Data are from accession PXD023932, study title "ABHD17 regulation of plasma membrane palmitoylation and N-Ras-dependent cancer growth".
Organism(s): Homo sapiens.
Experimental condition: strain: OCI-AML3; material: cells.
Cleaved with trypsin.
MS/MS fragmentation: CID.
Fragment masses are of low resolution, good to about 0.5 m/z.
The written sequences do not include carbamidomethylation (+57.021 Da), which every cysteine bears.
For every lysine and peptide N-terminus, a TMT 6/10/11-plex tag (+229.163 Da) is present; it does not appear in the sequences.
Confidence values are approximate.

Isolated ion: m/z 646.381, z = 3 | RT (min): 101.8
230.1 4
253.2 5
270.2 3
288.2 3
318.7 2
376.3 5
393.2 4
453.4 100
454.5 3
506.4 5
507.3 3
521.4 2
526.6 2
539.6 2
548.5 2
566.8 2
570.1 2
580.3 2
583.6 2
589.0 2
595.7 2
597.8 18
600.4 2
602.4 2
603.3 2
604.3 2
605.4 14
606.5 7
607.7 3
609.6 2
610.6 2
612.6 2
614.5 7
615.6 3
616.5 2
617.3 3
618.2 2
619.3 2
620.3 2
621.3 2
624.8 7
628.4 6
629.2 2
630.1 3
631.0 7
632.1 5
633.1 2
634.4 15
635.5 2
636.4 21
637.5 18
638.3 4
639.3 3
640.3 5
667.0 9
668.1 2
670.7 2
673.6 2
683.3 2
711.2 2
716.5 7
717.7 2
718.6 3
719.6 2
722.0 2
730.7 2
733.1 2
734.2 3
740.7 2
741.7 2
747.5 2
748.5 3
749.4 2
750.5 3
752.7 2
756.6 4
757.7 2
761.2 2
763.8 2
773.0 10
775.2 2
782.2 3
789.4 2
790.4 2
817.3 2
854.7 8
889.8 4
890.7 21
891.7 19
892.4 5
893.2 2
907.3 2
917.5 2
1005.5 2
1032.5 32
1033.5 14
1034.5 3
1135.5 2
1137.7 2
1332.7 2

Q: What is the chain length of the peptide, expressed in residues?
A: It has 12 residues.

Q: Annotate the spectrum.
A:
y1	376.3
y2²⁺	270.2
y3	636.4
y5²⁺	453.4
y9	1332.7
y9²⁺	667.0
y10²⁺	716.5
b1	393.2
b2	506.4
b3	605.4
b6	917.5
b7	1032.5
b3+i	606.5
b7+i	1033.5

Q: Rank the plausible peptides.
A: YIVPSQDLRPYK
Confidence: confident

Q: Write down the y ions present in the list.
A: y1, y2, y3, y5, y9 and y10.